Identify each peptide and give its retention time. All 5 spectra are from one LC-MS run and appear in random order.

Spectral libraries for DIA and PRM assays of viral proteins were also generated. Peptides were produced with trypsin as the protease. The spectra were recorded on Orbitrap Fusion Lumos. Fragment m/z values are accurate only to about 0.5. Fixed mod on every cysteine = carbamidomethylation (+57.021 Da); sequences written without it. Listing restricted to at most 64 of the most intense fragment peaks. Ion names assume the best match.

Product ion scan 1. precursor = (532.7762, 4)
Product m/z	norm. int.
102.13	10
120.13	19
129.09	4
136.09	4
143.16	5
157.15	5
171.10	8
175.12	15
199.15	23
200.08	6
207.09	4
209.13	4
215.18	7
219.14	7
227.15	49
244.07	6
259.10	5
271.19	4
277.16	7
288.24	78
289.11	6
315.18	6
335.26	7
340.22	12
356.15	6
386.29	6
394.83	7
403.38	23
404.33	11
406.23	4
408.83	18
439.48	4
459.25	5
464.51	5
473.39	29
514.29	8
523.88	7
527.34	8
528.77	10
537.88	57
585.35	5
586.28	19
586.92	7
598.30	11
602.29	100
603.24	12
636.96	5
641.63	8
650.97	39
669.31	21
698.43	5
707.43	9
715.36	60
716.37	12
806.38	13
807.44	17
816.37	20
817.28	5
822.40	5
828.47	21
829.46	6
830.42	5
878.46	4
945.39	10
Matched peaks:
| m/z | ion |
|---|---|
| 129.09 | a2+ |
| 171.10 | b4++ |
| 175.12 | y1+ |
| 215.18 | y2-NH3+ |
| 271.19 | y3-H2O+ |
| 464.51 | y10++ |
| 586.28 | y6+ or y12++ |
| 636.96 | b12++ |
| 650.97 | y13++ |
| 707.43 | y14++ |
| 715.36 | b7+ |
| 716.37 | b7+ iso1 |
| 807.44 | b16++ |
| 828.47 | b8+ |
| 829.46 | b8+ iso1 |
Candidate peptides: {"VGPSAM(+15.99)RLEDEAAAQALIGGR": "99%"}
RT (min): 11.2

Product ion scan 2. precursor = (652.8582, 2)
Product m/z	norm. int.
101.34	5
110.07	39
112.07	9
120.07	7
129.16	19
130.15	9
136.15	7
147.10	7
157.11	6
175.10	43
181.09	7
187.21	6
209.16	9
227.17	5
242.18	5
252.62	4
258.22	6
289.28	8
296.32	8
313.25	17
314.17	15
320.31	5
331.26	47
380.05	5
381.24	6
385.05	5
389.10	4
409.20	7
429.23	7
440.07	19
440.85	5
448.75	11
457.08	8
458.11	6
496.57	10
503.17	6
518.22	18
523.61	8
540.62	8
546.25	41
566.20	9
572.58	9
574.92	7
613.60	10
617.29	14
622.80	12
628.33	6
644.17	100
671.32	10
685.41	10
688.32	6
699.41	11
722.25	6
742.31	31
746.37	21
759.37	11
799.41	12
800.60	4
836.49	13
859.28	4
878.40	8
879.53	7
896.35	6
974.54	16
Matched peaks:
| m/z | ion |
|---|---|
| 110.07 | imm H |
| 112.07 | b1+ |
| 157.11 | y1-H2O+ |
| 175.10 | y1+ |
| 296.32 | b3+ |
| 313.25 | y2-H2O+ |
| 331.26 | y2+ |
| 381.24 | a4+ |
| 409.20 | b4+ |
| 429.23 | y3-NH3+ |
| 448.75 | y7++ |
| 546.25 | b5+ |
| 617.29 | b6+ |
| 644.17 | p-H2O++ |
| 671.32 | y5-NH3+ |
| 688.32 | y5+ |
| 746.37 | b7+ |
| 759.37 | y6+ |
| 878.40 | y7-H2O+ |
| 974.54 | b9+ |
Candidate peptides: {"(-17.03)-QIALHAELDRR": "99%"}
RT (min): 8.2

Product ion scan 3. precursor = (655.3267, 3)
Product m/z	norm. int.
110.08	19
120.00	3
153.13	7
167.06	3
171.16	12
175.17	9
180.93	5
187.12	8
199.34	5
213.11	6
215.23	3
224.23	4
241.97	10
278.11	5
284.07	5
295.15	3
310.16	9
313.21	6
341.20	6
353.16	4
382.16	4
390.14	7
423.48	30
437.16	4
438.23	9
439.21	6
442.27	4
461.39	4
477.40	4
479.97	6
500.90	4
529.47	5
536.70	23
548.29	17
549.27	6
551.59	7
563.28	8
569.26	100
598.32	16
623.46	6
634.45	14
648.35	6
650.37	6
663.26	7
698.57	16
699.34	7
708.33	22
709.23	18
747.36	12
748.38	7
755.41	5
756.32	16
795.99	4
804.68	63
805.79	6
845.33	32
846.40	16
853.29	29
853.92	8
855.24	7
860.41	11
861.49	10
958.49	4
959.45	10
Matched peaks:
| m/z | ion |
|---|---|
| 110.08 | imm H |
| 167.06 | y3++ |
| 175.17 | y1+ |
| 390.14 | y4+ |
| 423.48 | y12+++ or y8++ |
| 461.39 | y5+ |
| 529.47 | y10++ |
| 536.70 | y16+++ |
| 548.29 | y6+ |
| 549.27 | y6+ iso1 |
| 569.26 | b6+ |
| 634.45 | y12++ |
| 698.57 | y14++ |
| 708.33 | y7+ |
| 747.36 | y15-NH3++ or y15-H2O++ |
| 756.32 | y15++ |
| 804.68 | y16++ |
| 845.33 | y8+ |
| 846.40 | y8+ iso1 |
| 853.29 | y17++ |
| 958.49 | y9+ |
Candidate peptides: {"ASTPPDAGPIVIHCSAGTGR": "99%"}
RT (min): 7.5

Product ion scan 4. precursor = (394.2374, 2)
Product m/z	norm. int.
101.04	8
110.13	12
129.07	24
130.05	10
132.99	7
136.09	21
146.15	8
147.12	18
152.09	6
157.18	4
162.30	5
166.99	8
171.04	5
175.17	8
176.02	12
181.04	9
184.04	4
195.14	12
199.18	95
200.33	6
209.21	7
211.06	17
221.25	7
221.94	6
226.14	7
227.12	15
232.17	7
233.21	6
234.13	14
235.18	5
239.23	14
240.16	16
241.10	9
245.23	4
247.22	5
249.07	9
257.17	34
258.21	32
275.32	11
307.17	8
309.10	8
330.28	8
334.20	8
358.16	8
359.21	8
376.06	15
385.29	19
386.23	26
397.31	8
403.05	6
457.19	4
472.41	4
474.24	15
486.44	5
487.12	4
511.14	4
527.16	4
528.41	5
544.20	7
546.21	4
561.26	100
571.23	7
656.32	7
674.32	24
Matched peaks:
| m/z | ion |
|---|---|
| 129.07 | y1-H2O+ |
| 147.12 | y1+ |
| 199.18 | a2+ |
| 209.21 | b2-H2O+ |
| 227.12 | b2+ |
| 257.17 | y2-H2O+ |
| 457.19 | y4-NH3+ |
| 474.24 | y4+ |
| 561.26 | y5+ |
| 656.32 | y6-H2O+ |
| 674.32 | y6+ |
Candidate peptides: {"LISAQQK": "99%"}
RT (min): 3.4

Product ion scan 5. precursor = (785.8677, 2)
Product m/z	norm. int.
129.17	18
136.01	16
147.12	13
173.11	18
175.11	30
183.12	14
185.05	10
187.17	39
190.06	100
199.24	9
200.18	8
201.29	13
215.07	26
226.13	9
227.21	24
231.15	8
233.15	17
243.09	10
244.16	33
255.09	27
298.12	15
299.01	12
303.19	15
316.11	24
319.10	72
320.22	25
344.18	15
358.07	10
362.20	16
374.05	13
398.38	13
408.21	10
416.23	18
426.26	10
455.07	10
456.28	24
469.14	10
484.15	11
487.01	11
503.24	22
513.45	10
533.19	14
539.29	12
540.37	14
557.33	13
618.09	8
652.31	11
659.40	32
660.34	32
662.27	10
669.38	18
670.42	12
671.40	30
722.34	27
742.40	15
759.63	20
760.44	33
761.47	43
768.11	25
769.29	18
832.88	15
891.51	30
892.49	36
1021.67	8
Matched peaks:
| m/z | ion |
|---|---|
| 175.11 | y1+ |
| 190.06 | b1+ |
| 303.19 | y2+ |
| 319.10 | b2+ |
| 416.23 | y3+ |
| 503.24 | y4+ |
| 533.19 | b4-H2O+ |
| 652.31 | a5+ |
| 659.40 | y6+ |
| 662.27 | b5-H2O+ |
| 742.40 | y7-H2O+ |
| 760.44 | y7+ |
| 891.51 | y8+ |
Candidate peptides: {"(+42.01)-M(+15.99)EMTEMTGVSLKR": "99%"}
RT (min): 10.6